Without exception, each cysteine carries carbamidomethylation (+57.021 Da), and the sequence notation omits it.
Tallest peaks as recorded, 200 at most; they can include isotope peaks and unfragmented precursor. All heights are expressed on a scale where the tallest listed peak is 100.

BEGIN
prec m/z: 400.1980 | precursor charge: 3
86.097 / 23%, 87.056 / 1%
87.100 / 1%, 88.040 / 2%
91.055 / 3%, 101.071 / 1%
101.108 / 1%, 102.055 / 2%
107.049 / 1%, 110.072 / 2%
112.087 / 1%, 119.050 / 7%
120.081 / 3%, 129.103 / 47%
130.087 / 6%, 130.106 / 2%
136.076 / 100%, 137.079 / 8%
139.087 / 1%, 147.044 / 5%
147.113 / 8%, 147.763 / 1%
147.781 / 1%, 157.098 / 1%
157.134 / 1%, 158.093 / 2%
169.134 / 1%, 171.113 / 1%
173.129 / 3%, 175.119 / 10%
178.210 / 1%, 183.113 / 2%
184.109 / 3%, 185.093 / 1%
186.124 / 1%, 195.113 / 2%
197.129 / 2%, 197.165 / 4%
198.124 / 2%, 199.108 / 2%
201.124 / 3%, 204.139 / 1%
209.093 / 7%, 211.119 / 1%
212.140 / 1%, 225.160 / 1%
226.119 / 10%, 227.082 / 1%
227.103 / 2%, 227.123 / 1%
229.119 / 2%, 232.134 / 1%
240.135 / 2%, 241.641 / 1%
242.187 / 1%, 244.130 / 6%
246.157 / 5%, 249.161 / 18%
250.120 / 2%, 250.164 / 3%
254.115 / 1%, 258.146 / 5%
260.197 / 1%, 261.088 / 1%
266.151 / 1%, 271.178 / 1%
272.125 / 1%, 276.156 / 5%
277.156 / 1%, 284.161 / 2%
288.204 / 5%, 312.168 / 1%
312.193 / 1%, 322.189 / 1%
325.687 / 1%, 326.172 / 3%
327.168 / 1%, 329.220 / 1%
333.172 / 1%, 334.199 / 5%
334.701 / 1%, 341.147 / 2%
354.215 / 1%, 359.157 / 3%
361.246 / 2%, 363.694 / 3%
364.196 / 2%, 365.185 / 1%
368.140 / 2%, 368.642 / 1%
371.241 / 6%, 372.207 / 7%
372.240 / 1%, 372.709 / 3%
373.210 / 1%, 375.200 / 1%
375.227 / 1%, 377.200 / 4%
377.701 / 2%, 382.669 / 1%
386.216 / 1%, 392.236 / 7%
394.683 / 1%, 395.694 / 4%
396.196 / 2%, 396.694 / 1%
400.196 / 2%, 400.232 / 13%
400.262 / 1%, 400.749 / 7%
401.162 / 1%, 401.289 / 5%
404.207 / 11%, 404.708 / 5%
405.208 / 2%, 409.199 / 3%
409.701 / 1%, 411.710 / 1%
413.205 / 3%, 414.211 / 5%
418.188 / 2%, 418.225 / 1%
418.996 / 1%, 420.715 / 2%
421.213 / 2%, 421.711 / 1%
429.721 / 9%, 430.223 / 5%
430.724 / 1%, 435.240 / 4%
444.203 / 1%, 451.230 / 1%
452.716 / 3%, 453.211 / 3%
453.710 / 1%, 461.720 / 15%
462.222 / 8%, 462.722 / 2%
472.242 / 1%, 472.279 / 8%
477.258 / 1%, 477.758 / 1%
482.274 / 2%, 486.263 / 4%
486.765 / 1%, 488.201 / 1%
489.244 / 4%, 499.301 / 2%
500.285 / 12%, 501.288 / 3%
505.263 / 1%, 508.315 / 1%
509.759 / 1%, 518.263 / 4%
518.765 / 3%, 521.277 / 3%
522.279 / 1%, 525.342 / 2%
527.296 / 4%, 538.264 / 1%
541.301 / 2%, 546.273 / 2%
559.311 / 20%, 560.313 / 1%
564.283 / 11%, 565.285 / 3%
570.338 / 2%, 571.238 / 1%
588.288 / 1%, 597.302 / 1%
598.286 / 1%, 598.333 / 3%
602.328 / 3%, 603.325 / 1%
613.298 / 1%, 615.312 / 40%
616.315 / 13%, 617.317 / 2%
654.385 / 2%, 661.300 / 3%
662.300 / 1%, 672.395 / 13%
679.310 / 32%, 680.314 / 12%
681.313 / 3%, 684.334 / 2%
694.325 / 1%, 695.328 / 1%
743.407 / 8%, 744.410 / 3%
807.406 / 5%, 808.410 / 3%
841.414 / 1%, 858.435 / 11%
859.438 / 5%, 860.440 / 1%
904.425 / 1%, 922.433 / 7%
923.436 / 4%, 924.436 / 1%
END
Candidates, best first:
  YIDKDEM(ox)LR, 0.99
Monoisotopic mass: 1197.5700 Da; Precursor error: +1.8 ppm; Share of listed intensity explained: 58%; Backbone bonds with an ion: 8 of 8; Neutral mass: 1197.572 Da; Stretches of unproven order: none
Annotated peaks:
136.076 immonium Y
615.312 y5-CH4SO
679.310 y5
86.097 immonium L/I
249.161 a2
461.720 y7++
616.315 y5-CH4SO 13C
500.285 y4-CH4SO
680.314 y5 13C
404.207 y6++
564.283 y4
858.435 y7-CH4SO
175.119 y1
429.721 y7-CH4SO++
462.222 y7++ 13C
137.079 immonium Y 13C
743.407 y6-CH4SO
922.433 y7
372.207 y6-CH4SO++
244.130 int. DK
371.241 y3-CH4SO
430.223 y7-CH4SO++ 13C
288.204 y2
404.708 y6++ 13C
859.438 y7-CH4SO 13C
807.406 y6
486.263 y8-CH4SO++
395.694 y6-NH3++
923.436 y7 13C
435.240 y3
518.263 y8++
201.124 int. ID-CO
744.410 y6-CH4SO 13C
565.285 y4 13C
250.164 a2 13C
372.709 y6-CH4SO++ 13C
501.288 y4-CH4SO 13C
452.716 y7-H2O++
359.157 int. DKD
518.765 y8++ 13C
808.410 y6 13C
453.211 y7-NH3++
681.313 y5 13C2
661.300 y5-H2O
88.040 immonium D
102.055 immonium E
158.093 y1-NH3
229.119 int. ID
462.722 y7++ 13C2
546.273 y4-H2O
617.317 y5-CH4SO 13C2
400.196 prec+++
396.196 y6-NH3++ 13C
405.208 y6++ 13C2
486.765 y8-CH4SO++ 13C
472.242 int. IDKD
662.300 y5-H2O 13C
372.240 y3-CH4SO 13C
101.108 immonium K
87.100 immonium L/I 13C
271.178 y2-NH3
453.710 y7-NH3++ 13C
924.436 y7 13C2
430.724 y7-CH4SO++ 13C2
488.201 int. DKDE
860.440 y7-CH4SO 13C2
112.087 immonium R-NH3
396.694 y6-NH3++ 13C2
904.425 y7-H2O
277.156 b2
373.210 y6-CH4SO++ 13C2

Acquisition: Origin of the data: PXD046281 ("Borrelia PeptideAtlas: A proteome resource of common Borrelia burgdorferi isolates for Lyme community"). The sample is from Borreliella burgdorferi. The sample: run type: fraction series; strain: B31-5A4; extract: total proteome, high pH reversed-phase fractionation; fraction: fraction 10.